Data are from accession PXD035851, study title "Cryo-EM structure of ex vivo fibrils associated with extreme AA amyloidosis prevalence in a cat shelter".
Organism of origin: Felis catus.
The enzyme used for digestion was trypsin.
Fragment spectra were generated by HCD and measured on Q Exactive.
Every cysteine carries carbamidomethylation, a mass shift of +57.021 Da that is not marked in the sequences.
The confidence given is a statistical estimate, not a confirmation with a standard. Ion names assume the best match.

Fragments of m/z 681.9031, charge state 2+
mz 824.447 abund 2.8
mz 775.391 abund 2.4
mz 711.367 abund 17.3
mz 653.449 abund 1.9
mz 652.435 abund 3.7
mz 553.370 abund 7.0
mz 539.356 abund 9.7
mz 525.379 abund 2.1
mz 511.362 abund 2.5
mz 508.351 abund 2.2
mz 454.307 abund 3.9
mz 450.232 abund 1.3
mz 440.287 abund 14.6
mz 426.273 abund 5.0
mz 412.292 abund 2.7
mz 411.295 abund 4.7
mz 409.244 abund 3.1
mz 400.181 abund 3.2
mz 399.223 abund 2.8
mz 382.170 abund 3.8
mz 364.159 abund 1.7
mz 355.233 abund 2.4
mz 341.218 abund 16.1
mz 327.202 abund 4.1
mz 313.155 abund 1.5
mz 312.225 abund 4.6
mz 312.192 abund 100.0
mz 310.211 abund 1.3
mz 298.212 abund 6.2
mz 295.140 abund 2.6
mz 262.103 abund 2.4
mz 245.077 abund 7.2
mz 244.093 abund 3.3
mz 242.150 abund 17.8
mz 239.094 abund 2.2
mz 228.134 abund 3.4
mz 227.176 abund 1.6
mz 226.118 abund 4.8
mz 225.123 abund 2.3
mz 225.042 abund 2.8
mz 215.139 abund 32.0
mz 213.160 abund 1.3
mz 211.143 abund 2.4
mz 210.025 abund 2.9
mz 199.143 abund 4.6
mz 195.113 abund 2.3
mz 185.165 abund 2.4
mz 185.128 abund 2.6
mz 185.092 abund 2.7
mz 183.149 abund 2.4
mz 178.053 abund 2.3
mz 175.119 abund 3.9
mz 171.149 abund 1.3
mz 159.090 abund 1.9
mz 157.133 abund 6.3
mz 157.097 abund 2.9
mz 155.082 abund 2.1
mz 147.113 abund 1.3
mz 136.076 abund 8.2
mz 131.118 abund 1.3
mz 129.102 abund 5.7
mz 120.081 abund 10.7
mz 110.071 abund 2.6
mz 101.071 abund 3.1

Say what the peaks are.
312.192 (y3), 215.139 (y2), 242.150 (b2), 711.367 (y8), 341.218 (b3), 440.287 (b4), 539.356 (b5), 298.212 (internal-VVV), 426.273 (internal-QVVV), 226.118 (internal-PGA), 411.295 (internal-VVVL), 199.143 (internal-VV), 327.202 (internal-QVV), 652.435 (b6), 228.134 (internal-QV), 400.181 (internal-PGASS), 101.071 (immonium Q), 157.097 (internal-SP-CO), 399.223 (y4), 824.447 (y9), 185.092 (internal-SP), 412.292 (a4), 511.362 (a5), 183.149 (internal-LP-CO), 211.143 (internal-LP), 185.165 (internal-VL-CO), 195.113 (internal-PP), 225.123 (b2-NH3), 155.082 (internal-PG), 171.149 (internal-VV-CO), 310.211 (internal-VLP), 213.160 (internal-VL)

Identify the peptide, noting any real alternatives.
- IQVVVLPGASSPPV 99%

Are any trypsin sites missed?
Count: 0.

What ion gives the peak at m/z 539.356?
The ion observed at m/z 539.356 is b5. It represents the first 5 residues (IQVVV), charge 1+.

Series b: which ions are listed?
b2, b3, b4, b5 and b6.